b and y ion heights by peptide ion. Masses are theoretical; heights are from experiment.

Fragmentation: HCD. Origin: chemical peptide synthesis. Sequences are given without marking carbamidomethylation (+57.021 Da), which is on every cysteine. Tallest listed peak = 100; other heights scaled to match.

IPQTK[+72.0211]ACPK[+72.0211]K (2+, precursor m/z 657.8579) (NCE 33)
711.404: 11 (b6)
640.366: 9 (b5)
444.282: 100 (y3)
440.250: 4 (b4)
347.229: 15 (y2)
339.203: 21 (b3)
211.144: 20 (b2)
147.113: 45 (y1)

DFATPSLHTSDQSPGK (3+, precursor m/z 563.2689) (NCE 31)
1300.580: 2 (b12)
1253.612: 8 (y12)
1156.559: 9 (y11)
1057.495: 1 (b10)
956.443: 25 (y9)
869.415: 2 (b8)
819.384: 33 (y8)
771.347: 10 (b15++)
718.337: 15 (y7)
713.352: 19 (y14++)
677.833: 20 (y13++)
631.305: 8 (y6)
627.310: 100 (y12++)
578.783: 8 (y11++)
516.278: 15 (y5)
478.725: 8 (y9++)
388.219: 21 (y4)
334.140: 19 (b3)
301.187: 72 (y3)
263.103: 95 (b2)
204.134: 16 (y2)
147.113: 32 (y1)

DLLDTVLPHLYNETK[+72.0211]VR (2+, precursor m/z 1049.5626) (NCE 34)
1756.923: 3 (y14)
1641.896: 2 (y13)
1540.848: 4 (y12)
1441.780: 20 (y11)
1328.696: 100 (y10)
1231.643: 11 (y9)
1117.625: 1 (b10)
1094.584: 21 (y8)
1004.541: 1 (b9)
981.500: 23 (y7)
821.452: 1 (y13++)
818.437: 9 (y6)
770.429: 2 (b7)
721.394: 2 (y11++)
704.394: 2 (y5)
664.852: 10 (y10++)
657.345: 5 (b6)
616.325: 9 (y9++)
575.351: 7 (y4)
558.277: 15 (b5)
474.303: 2 (y3)
457.229: 8 (b4)
342.202: 13 (b3)
274.187: 1 (y2)
229.118: 24 (b2)
175.119: 7 (y1)

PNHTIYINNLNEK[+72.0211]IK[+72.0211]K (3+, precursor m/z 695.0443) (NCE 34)
1623.812: 5 (b13)
1244.684: 11 (y9)
1130.642: 17 (y8)
1067.527: 22 (b9)
1016.599: 17 (y7)
953.484: 16 (b8)
903.515: 100 (y6)
839.441: 26 (b7)
789.472: 26 (y5)
726.357: 80 (b6)
660.429: 33 (y4)
563.294: 52 (b5)
534.267: 17 (b9++)
477.246: 28 (b8++)
460.313: 44 (y3)
450.210: 35 (b4)
420.224: 8 (b7++)
363.682: 15 (b6++)
349.162: 19 (b3)
347.229: 97 (y2)
212.103: 12 (b2)
147.113: 51 (y1)

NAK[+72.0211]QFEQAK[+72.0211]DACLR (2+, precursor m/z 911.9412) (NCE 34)
514.262: 12 (b4)
386.203: 100 (b3)
288.203: 13 (y2)
186.087: 16 (b2)
175.119: 49 (y1)

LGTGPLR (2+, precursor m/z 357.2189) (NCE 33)
543.325: 6 (y5)
442.277: 20 (y4)
385.256: 2 (y3)
288.203: 26 (y2)
175.119: 100 (y1)
171.113: 19 (b2)

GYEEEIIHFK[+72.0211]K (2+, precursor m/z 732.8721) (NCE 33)
1318.631: 6 (b10)
1244.652: 39 (y9)
1118.515: 7 (b9)
1115.609: 50 (y8)
986.567: 44 (y7)
971.447: 8 (b8)
857.524: 41 (y6)
834.388: 4 (b7)
744.440: 63 (y5)
721.304: 8 (b6)
704.361: 3 (y10++)
631.356: 100 (y4)
622.830: 11 (y9++)
608.220: 14 (b5)
558.308: 5 (y8++)
494.297: 65 (y3)
493.787: 4 (y7++)
479.177: 13 (b4)
429.266: 2 (y6++)
350.135: 24 (b3)
347.229: 47 (y2)
221.092: 83 (b2)
147.113: 30 (y1)

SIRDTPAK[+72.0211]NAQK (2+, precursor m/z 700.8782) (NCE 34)
1254.644: 51 (b11)
1126.585: 84 (b10)
1055.548: 69 (b9)
1044.532: 10 (y9)
941.505: 100 (b8)
929.505: 16 (y8)
828.457: 33 (y7)
741.389: 65 (b7)
660.367: 12 (y5)
573.299: 53 (b5)
563.796: 52 (b10++)
528.278: 38 (b9++)
472.251: 30 (b4)
471.256: 49 (b8++)
460.251: 35 (y4)
357.224: 14 (b3)
346.208: 38 (y3)
275.171: 21 (y2)
201.123: 7 (b2)
147.113: 45 (y1)

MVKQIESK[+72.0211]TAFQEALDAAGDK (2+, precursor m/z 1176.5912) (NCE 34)
1536.754: 35 (y14)
1336.638: 100 (y13)
1235.590: 73 (y12)
1164.553: 74 (y11)
1017.485: 34 (y10)
889.426: 51 (y9)
760.384: 54 (y8)
689.346: 45 (y7)
576.262: 72 (y6)
461.235: 76 (y5)
390.198: 51 (y4)
319.161: 50 (y3)
262.140: 23 (y2)
147.113: 51 (y1)

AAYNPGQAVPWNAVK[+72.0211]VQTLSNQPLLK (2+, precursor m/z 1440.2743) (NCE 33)
1610.948: 16 (y14)
1440.842: 100 (y12)
1240.726: 48 (y11)
1141.658: 29 (y10)
1013.599: 31 (y9)
912.551: 16 (y8)
872.426: 42 (b9)
799.467: 87 (y7)
773.358: 39 (b8)
702.321: 18 (b7)
574.262: 15 (b6)
470.334: 78 (y4)
420.188: 15 (b4)
260.197: 16 (y2)
147.113: 14 (y1)

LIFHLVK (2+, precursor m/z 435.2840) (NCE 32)
756.477: 26 (y6)
723.455: 7 (b6)
643.393: 100 (y5)
624.387: 14 (b5)
511.303: 12 (b4)
496.324: 25 (y4)
378.742: 14 (y6++)
359.265: 19 (y3)
322.200: 19 (y5++)
246.181: 12 (y2)
227.175: 36 (b2)
147.113: 23 (y1)

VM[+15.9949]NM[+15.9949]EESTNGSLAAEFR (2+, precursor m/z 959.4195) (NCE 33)
1743.720: 20 (b16)
1410.650: 17 (y13)
1281.607: 27 (y12)
1152.564: 31 (y11)
1065.532: 14 (y10)
964.485: 25 (y9)
909.885: 61 (y16++)
850.442: 22 (y8)
593.304: 29 (y5)
522.267: 17 (y4)
451.230: 15 (y3)
361.154: 20 (b3)
322.187: 27 (y2)
247.111: 10 (b2)
175.119: 100 (y1)

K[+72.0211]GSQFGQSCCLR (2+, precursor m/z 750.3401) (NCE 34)
473.235: 17 (b4)
345.177: 77 (b3)
288.203: 16 (y2)
258.145: 100 (b2)
175.119: 56 (y1)

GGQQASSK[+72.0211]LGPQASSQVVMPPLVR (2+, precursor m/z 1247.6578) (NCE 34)
1678.931: 20 (y16)
1565.847: 53 (y15)
1508.825: 22 (y14)
1283.714: 10 (y12)
1212.677: 13 (y11)
910.554: 8 (y8)
811.486: 18 (y7)
712.417: 23 (y6)
581.377: 100 (y5)
243.109: 9 (b3)
175.119: 19 (y1)